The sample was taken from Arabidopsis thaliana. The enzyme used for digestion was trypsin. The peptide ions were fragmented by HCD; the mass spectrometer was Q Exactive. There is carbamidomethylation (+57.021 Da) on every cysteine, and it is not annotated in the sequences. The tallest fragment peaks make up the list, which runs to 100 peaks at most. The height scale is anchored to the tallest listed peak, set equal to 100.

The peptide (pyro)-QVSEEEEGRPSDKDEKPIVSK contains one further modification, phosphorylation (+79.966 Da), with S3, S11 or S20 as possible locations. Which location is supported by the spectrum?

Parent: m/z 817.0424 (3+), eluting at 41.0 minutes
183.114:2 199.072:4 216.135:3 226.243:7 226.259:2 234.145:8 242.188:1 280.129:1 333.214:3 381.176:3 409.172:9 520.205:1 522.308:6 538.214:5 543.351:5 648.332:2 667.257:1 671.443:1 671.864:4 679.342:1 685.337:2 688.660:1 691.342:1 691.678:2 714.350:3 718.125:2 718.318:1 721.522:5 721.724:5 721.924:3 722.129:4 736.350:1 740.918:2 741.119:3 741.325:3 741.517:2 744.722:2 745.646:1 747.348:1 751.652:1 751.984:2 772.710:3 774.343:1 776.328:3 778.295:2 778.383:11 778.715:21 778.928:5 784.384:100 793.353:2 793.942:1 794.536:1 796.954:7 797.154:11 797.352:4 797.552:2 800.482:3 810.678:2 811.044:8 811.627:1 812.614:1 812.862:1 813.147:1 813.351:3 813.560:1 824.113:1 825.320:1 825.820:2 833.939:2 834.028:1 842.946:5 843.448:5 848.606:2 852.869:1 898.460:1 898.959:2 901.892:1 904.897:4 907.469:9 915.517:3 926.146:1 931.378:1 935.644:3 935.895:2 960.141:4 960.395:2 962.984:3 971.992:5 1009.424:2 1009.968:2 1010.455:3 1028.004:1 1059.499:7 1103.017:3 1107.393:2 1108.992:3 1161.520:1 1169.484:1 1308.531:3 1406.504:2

S3 is the site: (pyro)-QVS(ph)EEEEGRPSDKDEKPIVSK. Compatible with y15 2+ at 842.946, y16 2+ at 907.469 and y17 2+ at 971.992: S3. Not compatible: S11. S3, not S20, is consistent with y2 at 234.145, y9 2+ at 522.308 and y16 2+ at 907.469.

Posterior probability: 0.99
Ion assignments: a2 at 183.114, y2-H2O at 216.135, y2 at 234.145, b3-H3PO4 at 280.129, y3 at 333.214, b4-H3PO4 at 409.172, y9 2+ at 522.308, b5-H3PO4 at 538.214, y5 at 543.351, b6-H3PO4 at 667.257, y6 at 671.443, y12 2+ at 671.864, y18 3+ at 691.342, y18 3+ iso1 at 691.678, y13-H2O 2+ at 740.918, b14-H3PO4 2+ at 776.328, precursor-H3PO4 3+ at 784.384, y7 at 800.482, precursor-H2O 3+ at 811.044, b14 2+ at 825.320, b14 2+ iso1 at 825.820, y15-H2O 2+ at 833.939, y15 2+ at 842.946, y15 2+ iso1 at 843.448, y16-H2O 2+ at 898.460, y16-NH3 2+ at 898.959, b16-H3PO4 2+ at 904.897, y16 2+ at 907.469, y8 at 915.517, y17-H2O 2+ at 962.984, y17 2+ at 971.992, b9-H3PO4 at 1009.424, b18-H3PO4 2+ at 1009.968, y18-NH3 2+ at 1028.004, b19-H3PO4 2+ at 1059.499, b20-H3PO4 2+ at 1103.017, b9 at 1107.393, b12-H3PO4 at 1308.531, b12 at 1406.504